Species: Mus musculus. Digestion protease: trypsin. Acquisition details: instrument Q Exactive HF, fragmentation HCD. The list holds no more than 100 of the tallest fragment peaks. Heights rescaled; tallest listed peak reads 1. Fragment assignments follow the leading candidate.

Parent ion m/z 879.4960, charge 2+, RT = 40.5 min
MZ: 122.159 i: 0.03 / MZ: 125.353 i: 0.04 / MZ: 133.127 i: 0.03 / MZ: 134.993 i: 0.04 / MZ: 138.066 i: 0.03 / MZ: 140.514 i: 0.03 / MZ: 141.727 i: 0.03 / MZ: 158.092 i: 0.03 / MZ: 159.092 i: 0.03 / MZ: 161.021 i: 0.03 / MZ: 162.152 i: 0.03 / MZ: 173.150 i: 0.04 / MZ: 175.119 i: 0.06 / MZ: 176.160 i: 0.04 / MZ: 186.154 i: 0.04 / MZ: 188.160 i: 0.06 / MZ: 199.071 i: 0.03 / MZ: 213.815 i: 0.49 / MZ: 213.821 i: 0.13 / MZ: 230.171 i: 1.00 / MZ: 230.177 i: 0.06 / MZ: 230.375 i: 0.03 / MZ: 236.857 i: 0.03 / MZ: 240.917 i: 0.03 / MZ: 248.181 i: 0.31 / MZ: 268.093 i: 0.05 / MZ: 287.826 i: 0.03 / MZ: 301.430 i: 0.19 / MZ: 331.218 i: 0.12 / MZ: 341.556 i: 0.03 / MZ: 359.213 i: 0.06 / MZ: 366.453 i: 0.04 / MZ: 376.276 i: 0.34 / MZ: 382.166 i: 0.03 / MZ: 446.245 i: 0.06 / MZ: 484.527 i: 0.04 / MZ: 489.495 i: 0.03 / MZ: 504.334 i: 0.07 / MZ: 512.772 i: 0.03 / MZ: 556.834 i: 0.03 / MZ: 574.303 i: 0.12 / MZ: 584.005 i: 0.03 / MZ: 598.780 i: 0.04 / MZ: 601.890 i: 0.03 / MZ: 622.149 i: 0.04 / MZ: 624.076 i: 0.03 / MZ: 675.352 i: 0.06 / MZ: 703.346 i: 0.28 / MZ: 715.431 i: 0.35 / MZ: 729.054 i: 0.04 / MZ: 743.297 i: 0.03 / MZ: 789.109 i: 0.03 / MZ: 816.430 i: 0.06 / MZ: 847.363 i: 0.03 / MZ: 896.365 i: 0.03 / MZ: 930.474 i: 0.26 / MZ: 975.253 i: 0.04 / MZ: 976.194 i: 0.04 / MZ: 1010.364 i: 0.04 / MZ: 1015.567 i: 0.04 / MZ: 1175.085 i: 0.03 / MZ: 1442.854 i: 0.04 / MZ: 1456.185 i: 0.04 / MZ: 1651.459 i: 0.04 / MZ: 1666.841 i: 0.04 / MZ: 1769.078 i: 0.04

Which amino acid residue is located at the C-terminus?
Lysine [K].

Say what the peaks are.
- 376.276: y1
- 504.334: y2
- 715.431: y4
- 359.213: b1
- 446.245: b2
- 574.303: b3
- 703.346: b4
- 816.430: b5
- 930.474: b6
- 331.218: a1
- 675.352: a4
- 230.171: intact tag

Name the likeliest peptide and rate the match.
(+229.16)-ESQEINLPNQK(+229.16)
Confidence in the match: secure, 99%